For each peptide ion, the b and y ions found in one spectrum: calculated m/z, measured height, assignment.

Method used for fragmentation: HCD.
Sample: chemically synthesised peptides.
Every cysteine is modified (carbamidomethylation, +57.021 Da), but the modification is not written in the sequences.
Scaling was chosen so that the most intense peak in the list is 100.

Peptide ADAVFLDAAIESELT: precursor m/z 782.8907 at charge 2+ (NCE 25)
120.0655 / 32.01 "y1"
187.0713 / 16.00 "b2"
233.1496 / 74.02 "y2"
258.1085 / 93.99 "b3"
357.1768 / 100.00 "b4"
449.2242 / 18.01 "y4"
504.2453 / 52.00 "b5"
578.2668 / 30.00 "y5"
617.3293 / 66.99 "b6"
691.3509 / 39.99 "y6"
732.3563 / 32.01 "b7"
762.3880 / 24.00 "y7"
803.3934 / 50.00 "b8"
833.4251 / 13.00 "y8"
874.4305 / 87.01 "b9"
948.4520 / 12.00 "y9"
987.5146 / 56.98 "b10"
1061.5361 / 15.00 "y10"
1116.5571 / 45.00 "b11"
1203.5892 / 13.00 "b12"
1208.6045 / 24.00 "y11"
1332.6318 / 31.01 "b13"